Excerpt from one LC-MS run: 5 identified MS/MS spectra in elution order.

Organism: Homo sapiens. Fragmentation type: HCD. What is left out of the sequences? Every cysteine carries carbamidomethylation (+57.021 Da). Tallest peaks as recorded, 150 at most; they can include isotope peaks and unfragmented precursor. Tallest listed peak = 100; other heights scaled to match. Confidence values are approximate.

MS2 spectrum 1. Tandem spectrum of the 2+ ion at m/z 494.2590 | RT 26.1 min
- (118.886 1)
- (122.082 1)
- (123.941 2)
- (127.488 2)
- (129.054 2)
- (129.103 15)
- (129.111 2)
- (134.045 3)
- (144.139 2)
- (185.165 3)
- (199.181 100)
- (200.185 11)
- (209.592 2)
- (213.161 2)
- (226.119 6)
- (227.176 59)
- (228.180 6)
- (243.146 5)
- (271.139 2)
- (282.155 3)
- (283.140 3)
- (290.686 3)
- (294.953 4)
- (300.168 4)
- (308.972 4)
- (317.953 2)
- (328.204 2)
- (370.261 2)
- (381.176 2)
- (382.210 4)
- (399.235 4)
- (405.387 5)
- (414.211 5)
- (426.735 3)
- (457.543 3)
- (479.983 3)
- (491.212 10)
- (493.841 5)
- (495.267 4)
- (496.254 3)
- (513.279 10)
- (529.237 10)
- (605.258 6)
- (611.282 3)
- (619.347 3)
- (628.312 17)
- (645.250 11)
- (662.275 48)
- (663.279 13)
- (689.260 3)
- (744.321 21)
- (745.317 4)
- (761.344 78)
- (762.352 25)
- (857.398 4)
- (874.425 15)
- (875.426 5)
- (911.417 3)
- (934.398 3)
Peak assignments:
y1 134.045
y4 491.212
y5 605.258
y6 662.275
y7 761.344
y7(2+) 381.176
y8 874.425
b2 227.176
y6-NH3 645.250
y7-NH3 744.321
y8-NH3 857.398
a2 199.181
internal LV-CO 185.165
internal LV 213.161
internal NK 243.146
internal VGN 271.139
internal GNK 300.168
internal VGNK 399.235
internal GNKN 414.211
a2+i 200.185
b2+i 228.180
y6+i 663.279
y7+i 762.352
y8+i 875.426
Candidate sequences:
- ILVGNKNDD (99%)
Mass error: +0.2 ppm | Share of listed intensity explained: 76% | Neutral mass: 986.503 Da

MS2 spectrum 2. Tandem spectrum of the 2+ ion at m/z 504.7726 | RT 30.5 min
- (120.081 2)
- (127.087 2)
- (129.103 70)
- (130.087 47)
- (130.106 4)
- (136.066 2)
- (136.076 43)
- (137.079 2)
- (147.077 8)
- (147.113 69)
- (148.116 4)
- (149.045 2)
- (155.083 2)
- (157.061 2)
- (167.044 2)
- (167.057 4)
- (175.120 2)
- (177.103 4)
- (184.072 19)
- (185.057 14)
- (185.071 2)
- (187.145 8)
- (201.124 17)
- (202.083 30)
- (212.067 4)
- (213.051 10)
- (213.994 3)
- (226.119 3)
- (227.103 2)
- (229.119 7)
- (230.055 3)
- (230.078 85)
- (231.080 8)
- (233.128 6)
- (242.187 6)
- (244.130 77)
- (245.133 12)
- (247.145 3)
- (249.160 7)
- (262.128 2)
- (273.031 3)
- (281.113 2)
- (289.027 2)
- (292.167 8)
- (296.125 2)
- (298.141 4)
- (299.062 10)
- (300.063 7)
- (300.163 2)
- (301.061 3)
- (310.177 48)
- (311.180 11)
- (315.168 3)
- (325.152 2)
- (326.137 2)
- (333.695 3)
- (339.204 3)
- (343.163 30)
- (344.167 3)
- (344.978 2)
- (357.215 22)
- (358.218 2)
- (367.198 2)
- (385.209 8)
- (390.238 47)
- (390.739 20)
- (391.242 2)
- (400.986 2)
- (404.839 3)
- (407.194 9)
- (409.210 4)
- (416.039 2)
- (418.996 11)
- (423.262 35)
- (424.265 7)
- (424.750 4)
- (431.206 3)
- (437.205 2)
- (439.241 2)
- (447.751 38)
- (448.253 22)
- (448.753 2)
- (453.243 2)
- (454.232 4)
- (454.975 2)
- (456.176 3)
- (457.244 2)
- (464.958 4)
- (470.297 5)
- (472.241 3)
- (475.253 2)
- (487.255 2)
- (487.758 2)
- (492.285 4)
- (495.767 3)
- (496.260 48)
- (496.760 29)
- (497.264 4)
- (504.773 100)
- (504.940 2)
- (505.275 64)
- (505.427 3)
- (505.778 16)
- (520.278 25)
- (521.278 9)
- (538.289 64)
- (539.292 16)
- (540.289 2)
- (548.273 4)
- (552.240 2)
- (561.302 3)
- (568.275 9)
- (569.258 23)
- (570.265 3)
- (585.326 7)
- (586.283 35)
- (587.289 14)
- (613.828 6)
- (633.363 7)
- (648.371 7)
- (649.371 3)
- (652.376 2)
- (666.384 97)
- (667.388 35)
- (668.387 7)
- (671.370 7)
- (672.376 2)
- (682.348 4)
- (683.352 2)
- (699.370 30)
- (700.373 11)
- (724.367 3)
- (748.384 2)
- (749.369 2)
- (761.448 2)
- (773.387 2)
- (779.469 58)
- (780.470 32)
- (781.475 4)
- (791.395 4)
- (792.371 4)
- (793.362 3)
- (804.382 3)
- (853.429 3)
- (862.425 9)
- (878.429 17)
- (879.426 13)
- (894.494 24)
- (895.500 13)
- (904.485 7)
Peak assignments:
y1 147.113
y2 310.177
y3 423.262
y4 538.289
y5 666.384
y5(2+) 333.695
y6 779.469
y6(2+) 390.238
y7 894.494
y7(2+) 447.751
b2 230.078
b3 343.163
b5 586.283
b6 699.370
b7 862.425
y1-H2O 129.103
y1-NH3 130.087
y2-H2O 292.167
y4-H2O 520.278
y5-H2O 648.371
y7-NH3(2+) 439.241
b2-H2O 212.067
b2-NH3 213.051
b3-H2O 325.152
b3-NH3 326.137
b4-H2O 453.243
b4-NH3 454.232
b5-H2O 568.275
b5-NH3 569.258
b6-NH3 682.348
a2 202.083
a3 315.168
a6 671.370
precursor-H2O(2+) 495.767
precursor-NH3(2+) 496.260
precursor(2+) 504.773
internal DI-CO 201.124
internal DI 229.119
internal IK 242.187
internal KD 244.130
internal DIK 357.215
internal IKDI 470.297
internal DIKD 472.241
imm. Y 136.076
y1-H2O+i 130.106
imm. Y+i 137.079
y1+i 148.116
b2+i 231.080
internal KD+i 245.133
y2+i 311.180
b3+i 344.167
internal DIK+i 358.218
y6(2+)+i 390.739
y6(2+)+2i 391.242
y3+i 424.265
y7(2+)+i 448.253
y7(2+)+2i 448.753
precursor-NH3(2+)+i 496.760
precursor-NH3(2+)+2i 497.264
precursor(2+)+i 505.275
precursor(2+)+2i 505.778
y4-H2O+i 521.278
y4+i 539.292
b5-NH3+i 570.265
b5+i 587.289
y5-H2O+i 649.371
y5+i 667.388
y5+2i 668.387
a6+i 672.376
b6-NH3+i 683.352
b6+i 700.373
y6+i 780.470
y6+2i 781.475
y7+i 895.500
Candidate sequences:
- NDIKDIYK (99%)
Mass error: +1.9 ppm | Share of listed intensity explained: 84% | Neutral mass: 1007.531 Da

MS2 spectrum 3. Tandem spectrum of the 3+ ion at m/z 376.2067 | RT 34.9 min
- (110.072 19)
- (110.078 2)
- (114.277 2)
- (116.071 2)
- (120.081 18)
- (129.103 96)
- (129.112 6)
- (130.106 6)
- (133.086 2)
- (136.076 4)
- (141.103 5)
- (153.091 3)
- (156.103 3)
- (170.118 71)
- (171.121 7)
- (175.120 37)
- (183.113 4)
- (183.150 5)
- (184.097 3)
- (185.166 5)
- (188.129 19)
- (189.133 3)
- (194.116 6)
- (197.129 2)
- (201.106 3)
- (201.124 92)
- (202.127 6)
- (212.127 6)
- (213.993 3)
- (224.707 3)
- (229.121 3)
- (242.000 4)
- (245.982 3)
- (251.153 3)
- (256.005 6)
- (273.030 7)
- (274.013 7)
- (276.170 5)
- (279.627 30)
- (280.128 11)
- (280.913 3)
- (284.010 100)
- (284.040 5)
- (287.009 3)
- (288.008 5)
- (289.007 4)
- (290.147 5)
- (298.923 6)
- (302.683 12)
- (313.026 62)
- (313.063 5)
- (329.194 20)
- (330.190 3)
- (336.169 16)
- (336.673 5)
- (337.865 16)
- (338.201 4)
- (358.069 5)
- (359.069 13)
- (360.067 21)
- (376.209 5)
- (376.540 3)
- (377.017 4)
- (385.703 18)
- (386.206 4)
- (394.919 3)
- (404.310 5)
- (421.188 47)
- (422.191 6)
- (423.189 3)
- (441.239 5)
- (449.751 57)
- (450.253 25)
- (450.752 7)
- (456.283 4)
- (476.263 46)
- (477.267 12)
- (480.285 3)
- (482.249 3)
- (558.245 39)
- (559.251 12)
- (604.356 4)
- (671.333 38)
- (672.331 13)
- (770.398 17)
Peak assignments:
y1 175.120
y2 290.147
y3 421.188
y4 558.245
y4(2+) 279.627
y5 671.333
y5(2+) 336.169
y6 770.398
y6(2+) 385.703
y7(2+) 449.751
y7-NH3(2+) 441.239
precursor(3+) 376.209
imm. H 110.072
y4(2+)+i 280.128
y5(2+)+i 336.673
precursor(3+)+i 376.540
y6(2+)+i 386.206
y3+i 422.191
y7(2+)+i 450.253
y7(2+)+2i 450.752
y4+i 559.251
y5+i 672.331
Candidate sequences:
- [Carbamyl]-GKKVLHMDR (90%)
Mass error: -8.4 ppm | Share of listed intensity explained: 34% | Neutral mass: 1125.598 Da

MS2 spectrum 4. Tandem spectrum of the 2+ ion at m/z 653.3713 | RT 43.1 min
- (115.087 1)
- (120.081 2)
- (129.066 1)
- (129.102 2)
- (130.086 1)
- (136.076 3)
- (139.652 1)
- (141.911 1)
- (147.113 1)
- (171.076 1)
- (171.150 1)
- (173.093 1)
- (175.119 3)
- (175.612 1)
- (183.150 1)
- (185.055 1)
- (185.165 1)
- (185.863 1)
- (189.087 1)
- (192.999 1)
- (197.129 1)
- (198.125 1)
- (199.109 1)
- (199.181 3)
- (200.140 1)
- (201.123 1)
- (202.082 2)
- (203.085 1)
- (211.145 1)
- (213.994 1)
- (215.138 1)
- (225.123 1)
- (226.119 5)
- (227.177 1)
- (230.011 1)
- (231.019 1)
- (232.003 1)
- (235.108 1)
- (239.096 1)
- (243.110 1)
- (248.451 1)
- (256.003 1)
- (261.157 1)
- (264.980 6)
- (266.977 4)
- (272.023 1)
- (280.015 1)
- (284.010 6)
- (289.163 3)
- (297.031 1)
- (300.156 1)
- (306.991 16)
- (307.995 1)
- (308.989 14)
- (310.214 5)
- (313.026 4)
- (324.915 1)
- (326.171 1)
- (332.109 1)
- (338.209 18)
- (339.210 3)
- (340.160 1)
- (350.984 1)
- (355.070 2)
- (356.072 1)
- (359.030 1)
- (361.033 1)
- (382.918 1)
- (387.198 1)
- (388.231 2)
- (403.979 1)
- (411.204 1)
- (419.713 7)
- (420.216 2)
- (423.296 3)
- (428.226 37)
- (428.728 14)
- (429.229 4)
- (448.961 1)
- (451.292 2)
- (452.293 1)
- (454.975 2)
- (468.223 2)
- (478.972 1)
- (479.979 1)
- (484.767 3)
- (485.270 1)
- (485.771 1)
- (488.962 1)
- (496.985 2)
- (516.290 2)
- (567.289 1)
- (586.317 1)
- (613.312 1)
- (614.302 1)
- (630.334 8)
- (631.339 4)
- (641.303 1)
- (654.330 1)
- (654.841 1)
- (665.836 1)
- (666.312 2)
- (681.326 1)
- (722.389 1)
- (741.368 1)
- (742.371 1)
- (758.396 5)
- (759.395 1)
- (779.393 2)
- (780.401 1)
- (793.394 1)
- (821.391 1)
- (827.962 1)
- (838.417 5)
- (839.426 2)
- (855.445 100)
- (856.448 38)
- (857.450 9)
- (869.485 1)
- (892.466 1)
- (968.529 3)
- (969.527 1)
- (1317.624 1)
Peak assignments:
y1 175.119
y2 289.163
y3 388.231
y4 516.290
y5 630.334
y6 758.396
y7 855.445
y7(2+) 428.226
y8 968.529
y8(2+) 484.767
b2 225.123
b3 338.209
b4 451.292
y5-NH3 613.312
y6-NH3 741.368
y7-NH3 838.417
y7-NH3(2+) 419.713
a2 197.129
a3 310.214
a4 423.296
internal IP-CO 183.150
internal PQ-CO 198.125
internal II-CO 199.181
internal IP 211.145
internal PQ 226.119
internal II 227.177
internal QN 243.110
internal PQN 340.160
internal PQNQ 468.223
internal PQNQV 567.289
b3+i 339.210
y7-NH3(2+)+i 420.216
y7(2+)+i 428.728
y7(2+)+2i 429.229
b4+i 452.293
y8(2+)+i 485.270
y8(2+)+2i 485.771
y5+i 631.339
y6-NH3+i 742.371
y6+i 759.395
y7-NH3+i 839.426
y7+i 856.448
y7+2i 857.450
y8+i 969.527
Candidate sequences:
- [Gln->pyro-Glu]-QIIIPQNQVNR (99%)
Mass error: +6.1 ppm | Share of listed intensity explained: 75% | Neutral mass: 1304.728 Da

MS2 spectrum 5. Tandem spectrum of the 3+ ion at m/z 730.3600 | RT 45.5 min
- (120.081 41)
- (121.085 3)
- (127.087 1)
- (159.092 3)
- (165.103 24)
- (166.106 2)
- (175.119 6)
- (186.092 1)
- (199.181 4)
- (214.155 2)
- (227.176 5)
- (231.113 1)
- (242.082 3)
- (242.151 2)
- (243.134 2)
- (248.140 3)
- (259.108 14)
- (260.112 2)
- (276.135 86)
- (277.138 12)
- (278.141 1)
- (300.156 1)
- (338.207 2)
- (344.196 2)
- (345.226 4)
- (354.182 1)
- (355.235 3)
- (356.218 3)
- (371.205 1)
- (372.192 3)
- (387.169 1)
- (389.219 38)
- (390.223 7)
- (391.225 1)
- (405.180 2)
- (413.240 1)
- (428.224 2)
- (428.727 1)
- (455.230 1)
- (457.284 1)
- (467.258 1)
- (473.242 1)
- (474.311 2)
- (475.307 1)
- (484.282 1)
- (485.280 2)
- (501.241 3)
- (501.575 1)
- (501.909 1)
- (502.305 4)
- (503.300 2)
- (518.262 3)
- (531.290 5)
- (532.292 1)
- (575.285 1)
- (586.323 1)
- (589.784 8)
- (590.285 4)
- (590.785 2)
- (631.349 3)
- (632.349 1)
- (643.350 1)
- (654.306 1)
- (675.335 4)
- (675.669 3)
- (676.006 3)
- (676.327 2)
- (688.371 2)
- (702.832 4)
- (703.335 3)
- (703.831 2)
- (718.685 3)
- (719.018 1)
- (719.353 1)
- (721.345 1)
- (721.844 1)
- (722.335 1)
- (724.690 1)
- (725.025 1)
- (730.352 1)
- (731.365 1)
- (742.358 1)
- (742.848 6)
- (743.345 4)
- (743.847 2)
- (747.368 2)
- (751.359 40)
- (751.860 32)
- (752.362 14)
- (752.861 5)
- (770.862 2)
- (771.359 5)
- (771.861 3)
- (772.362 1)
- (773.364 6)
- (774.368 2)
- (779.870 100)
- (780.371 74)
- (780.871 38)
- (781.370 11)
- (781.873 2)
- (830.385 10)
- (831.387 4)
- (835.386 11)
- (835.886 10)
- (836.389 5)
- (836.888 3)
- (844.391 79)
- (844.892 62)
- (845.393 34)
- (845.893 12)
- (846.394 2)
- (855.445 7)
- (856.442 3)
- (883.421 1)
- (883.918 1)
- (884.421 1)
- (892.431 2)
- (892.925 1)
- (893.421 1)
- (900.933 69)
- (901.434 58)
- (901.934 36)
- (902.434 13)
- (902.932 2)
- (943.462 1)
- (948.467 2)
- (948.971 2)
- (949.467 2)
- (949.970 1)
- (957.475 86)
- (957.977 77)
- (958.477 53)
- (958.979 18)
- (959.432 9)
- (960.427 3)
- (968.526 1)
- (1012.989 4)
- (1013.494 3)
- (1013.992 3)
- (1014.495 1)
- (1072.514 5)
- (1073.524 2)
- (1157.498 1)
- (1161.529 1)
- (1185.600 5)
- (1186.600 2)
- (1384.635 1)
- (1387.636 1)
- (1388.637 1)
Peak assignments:
y10(2+) 589.784
y11(2+) 654.306
y12(2+) 702.832
y13(2+) 751.359
y14(2+) 779.870
y15(2+) 844.391
y16(2+) 900.933
y17(2+) 957.475
b2 276.135
b3 389.219
b4 502.305
b5 631.349
b6 688.371
y8-NH3 943.462
y10-NH3 1161.529
y12-NH3 1387.636
y13-H2O(2+) 742.358
y13-NH3(2+) 742.848
y14-H2O(2+) 770.862
y14-NH3(2+) 771.359
y15-H2O(2+) 835.386
y16-NH3(2+) 892.431
y17-H2O(2+) 948.467
y18-NH3(2+) 1012.989
b2-NH3 259.108
b3-H2O 371.205
b3-NH3 372.192
b4-NH3 485.280
a2 248.140
a4 474.311
precursor-NH3(3+) 724.690
internal QL 242.151
internal QLLE 484.282
imm. F 120.081
imm. W 159.092
imm. F+i 121.085
b2-NH3+i 260.112
b2+i 277.138
b2+2i 278.141
b3+i 390.223
b3+2i 391.225
y10(2+)+i 590.285
y10(2+)+2i 590.785
b5+i 632.349
y12(2+)+i 703.335
y12(2+)+2i 703.831
precursor-NH3(3+)+i 725.025
y13-NH3(2+)+i 743.345
y13-NH3(2+)+2i 743.847
y13(2+)+i 751.860
y13(2+)+2i 752.362
y13(2+)+3i 752.861
y14-NH3(2+)+i 771.861
y14-NH3(2+)+2i 772.362
y14(2+)+i 780.371
y14(2+)+2i 780.871
y14(2+)+3i 781.370
y15-H2O(2+)+i 835.886
y15-H2O(2+)+2i 836.389
y15-H2O(2+)+3i 836.888
y15(2+)+i 844.892
y15(2+)+2i 845.393
y15(2+)+3i 845.893
y16-NH3(2+)+i 892.925
y16-NH3(2+)+2i 893.421
y16(2+)+i 901.434
y16(2+)+2i 901.934
y16(2+)+3i 902.434
y17-H2O(2+)+i 948.971
y17-H2O(2+)+2i 949.467
y17-H2O(2+)+3i 949.970
y17(2+)+i 957.977
y17(2+)+2i 958.477
y17(2+)+3i 958.979
y18-NH3(2+)+i 1013.494
y18-NH3(2+)+2i 1013.992
y18-NH3(2+)+3i 1014.495
y12-NH3+i 1388.637
Candidate sequences:
- FQLLEGPPESMGRGRDWN[Deamidated]V (90%)
Mass error: +9.6 ppm | Share of listed intensity explained: 86% | Neutral mass: 2188.058 Da